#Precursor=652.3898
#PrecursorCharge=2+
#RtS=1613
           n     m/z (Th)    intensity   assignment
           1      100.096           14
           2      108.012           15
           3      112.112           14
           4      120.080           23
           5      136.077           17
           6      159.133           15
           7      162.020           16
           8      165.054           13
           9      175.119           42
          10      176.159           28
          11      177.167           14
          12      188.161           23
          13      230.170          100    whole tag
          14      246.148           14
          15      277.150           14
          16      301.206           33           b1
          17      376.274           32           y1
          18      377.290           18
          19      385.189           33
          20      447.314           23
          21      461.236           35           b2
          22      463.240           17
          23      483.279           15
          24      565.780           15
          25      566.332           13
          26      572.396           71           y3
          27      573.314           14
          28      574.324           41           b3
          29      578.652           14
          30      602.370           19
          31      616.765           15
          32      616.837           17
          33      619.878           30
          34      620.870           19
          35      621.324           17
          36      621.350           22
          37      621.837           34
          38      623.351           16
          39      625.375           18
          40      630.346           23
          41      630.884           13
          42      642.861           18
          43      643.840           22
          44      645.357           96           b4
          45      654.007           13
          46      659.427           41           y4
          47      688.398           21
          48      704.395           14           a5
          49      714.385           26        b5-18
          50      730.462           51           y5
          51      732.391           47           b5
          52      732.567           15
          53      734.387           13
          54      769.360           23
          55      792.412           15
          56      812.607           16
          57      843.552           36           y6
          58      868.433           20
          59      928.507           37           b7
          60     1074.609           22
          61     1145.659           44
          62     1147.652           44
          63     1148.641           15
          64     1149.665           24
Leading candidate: [TMT6plex]-AC[Carbamidomethyl]LASPVK[TMT6plex] (prob. 0.99)
Mods: a TMT 6/10/11-plex tag on the N-terminus, carbamidomethylation on C2 and a TMT 6/10/11-plex tag on K8
Elemental formula: C52[13C]8H104N12[15N]2O15S
Precursor error: -6.5 ppm
Share of listed intensity explained: 40%

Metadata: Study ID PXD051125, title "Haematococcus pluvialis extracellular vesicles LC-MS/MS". Sample conditions: organism: Haematococcus pluvialis; material: extracellular vesicles from culture medium; treatment: high light (350 µmol/m2/s) and sodium acetate (45 mM) stress; extract: exosome protein extraction kit, tryptic peptides; method: TMT labelling, HPLC fractionation, LC-MS/MS. Protease used: trypsin.